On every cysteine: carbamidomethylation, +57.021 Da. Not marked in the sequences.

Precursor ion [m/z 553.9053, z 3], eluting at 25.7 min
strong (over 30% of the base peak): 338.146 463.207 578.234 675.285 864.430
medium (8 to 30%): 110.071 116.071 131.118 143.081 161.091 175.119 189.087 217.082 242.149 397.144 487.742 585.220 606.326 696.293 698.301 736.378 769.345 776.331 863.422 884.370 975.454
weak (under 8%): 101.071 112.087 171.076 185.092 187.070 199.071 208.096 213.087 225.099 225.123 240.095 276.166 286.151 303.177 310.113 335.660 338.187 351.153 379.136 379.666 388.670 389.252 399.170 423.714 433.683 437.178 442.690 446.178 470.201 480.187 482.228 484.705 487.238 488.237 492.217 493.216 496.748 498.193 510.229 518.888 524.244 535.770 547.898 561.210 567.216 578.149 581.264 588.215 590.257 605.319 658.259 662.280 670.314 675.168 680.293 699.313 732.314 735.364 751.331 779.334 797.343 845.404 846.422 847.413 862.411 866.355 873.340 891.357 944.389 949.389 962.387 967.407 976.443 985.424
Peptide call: STGDHSLADTPDCQR (prob. 99%)
Mods: only the fixed ones
Chemical formula: C64H102N22O28S
Calculated mass: 1658.6955 Da
Precursor mass error: -0.8 ppm
Cleavages seen: 11 of 14
Protein: Alkaline/neutral invertase (AXG93_2528s2080, A0A176WNW2)
Organism: Marchantia polymorpha
Measured neutral mass: 1658.694 Da
Residues whose order the peaks leave open: S1-T2, G3-H5
Assigned peaks: 175.119 [y1+] | 303.177 [y2+] | 463.207 [y3+] | 578.234 [y4+] | 675.285 [y5+] | 338.146 [y5++] | 776.331 [y6+] | 388.670 [y6++] | 891.357 [y7+] | 446.178 [y7++] | 962.387 [y8+] | 189.087 [b2+] | 498.193 [b5+] | 585.220 [b6+] | 698.301 [b7+] | 769.345 [b8+] | 884.370 [b9+] | 442.690 [b9++] | 985.424 [b10+] | 493.216 [b10++] | 286.151 [y2-NH3+] | 561.210 [y4-NH3+] | 658.259 [y5-NH3+] | 379.666 [y6-H2O++] | 873.340 [y7-H2O+] | 437.178 [y7-H2O++] | 944.389 [y8-H2O+] | 171.076 [b2-H2O+] | 480.187 [b5-H2O+] | 567.216 [b6-H2O+] | 680.293 [b7-H2O+] | 751.331 [b8-H2O+] | 866.355 [b9-H2O+] | 433.683 [b9-H2O++] | 967.407 [b10-H2O+] | 161.091 [a2+] | 470.201 [a5+] | 670.314 [a7+] | 547.898 [precursor-H2O+++] | 185.092 [int. PD-CO] | 187.070 [int. AD] | 199.071 [int. DT-H2O] | 213.087 [int. PD] | 217.082 [int. DT] | 225.099 [int. HS] | 310.113 [int. GDH] | 397.144 [int. GDHS] | 101.071 [imm(Q)] | 110.071 [imm(H)] | 112.087 [imm(R-NH3)]

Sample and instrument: The sample comes from Marchantia polymorpha. Conditions of this sample: run type: fraction series; material: thallus with rhizoids; pooled conditions: Tak-1, Tak-2, Mpfer-1, Mpmri-1; extract: strong cation exchange fractionation; fraction: SCX fraction 5. Proteolytic enzyme: trypsin. Instrument = Q Exactive Plus; fragmentation = HCD.